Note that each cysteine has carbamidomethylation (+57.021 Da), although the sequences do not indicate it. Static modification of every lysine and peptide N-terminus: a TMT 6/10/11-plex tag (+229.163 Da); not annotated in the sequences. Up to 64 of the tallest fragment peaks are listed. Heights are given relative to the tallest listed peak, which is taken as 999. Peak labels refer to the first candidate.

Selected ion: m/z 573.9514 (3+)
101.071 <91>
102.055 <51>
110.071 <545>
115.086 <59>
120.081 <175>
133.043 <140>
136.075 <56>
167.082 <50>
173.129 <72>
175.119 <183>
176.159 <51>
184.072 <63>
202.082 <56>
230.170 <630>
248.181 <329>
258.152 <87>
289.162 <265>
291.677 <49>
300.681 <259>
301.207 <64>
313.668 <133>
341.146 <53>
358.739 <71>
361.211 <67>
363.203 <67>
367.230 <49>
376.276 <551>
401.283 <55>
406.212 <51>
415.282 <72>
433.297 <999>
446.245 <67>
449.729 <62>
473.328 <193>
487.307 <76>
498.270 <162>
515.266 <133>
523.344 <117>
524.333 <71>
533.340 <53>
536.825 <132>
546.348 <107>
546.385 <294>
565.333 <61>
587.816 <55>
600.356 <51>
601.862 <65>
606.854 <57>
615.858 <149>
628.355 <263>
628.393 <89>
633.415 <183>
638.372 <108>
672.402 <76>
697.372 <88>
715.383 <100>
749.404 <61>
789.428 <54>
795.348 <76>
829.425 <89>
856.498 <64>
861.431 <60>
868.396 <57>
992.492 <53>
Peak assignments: y1 +K 376.276; y2 +P 473.328; b4 715.383; b5 +N 829.425; b4-H2O 697.372; b5-H2O(2+) 406.212; b6-H3PO4(2+) 449.729; Imm-H 110.071; Imm-F 120.081; intact tag 230.170
Potential peptides:
1. SNFHNS(ph)HNPK - possible
2. S(ph)NFHNSHNPK - unlikely
Observed mass: 1718.832 Da

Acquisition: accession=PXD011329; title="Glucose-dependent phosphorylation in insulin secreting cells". The sample was sourced from Rattus norvegicus. Recorded for this sample: strain: INS-1E; material: cell lysate; medium: Krebs-Ringer bicarbonate HEPES buffer; extract: TiO2 phosphopeptide-enriched; multiplexed conditions: high glucose 16.7 mM and low glucose 2.5 mM at 5, 30 and 60 min. Proteolysis: trypsin. These spectra were measured on LTQ Orbitrap Elite.